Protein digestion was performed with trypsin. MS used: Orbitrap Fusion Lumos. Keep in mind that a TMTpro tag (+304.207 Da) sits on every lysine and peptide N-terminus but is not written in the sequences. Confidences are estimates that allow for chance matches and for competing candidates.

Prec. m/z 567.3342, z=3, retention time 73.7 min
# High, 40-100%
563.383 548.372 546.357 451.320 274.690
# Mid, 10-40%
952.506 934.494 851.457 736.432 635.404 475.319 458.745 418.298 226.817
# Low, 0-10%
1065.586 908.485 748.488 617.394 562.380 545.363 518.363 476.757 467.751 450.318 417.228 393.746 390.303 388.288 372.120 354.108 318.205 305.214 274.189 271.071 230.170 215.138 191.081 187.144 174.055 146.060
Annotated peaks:
187.144: int. TL-CO
215.138: int. TL
274.690: y2++
305.214: cleaved tag
318.205: y3++
390.303: a1+
418.298: b1+
451.320: y1+
475.319: b2+
518.363: a3+
546.357: b3+
548.372: y2+
617.394: y3-H2O+
635.404: y3+
736.432: b4+
748.488: y4+
851.457: b5+
934.494: b6-H2O+
952.506: b6+
1065.586: b7+
Possible sequences:
  LGAW[Trp->Kynurenin]DTLSPK (strong, 90%)
Precursor error: +0.4 ppm | Share of listed intensity explained: 76% | Measured neutral mass: 1698.981 Da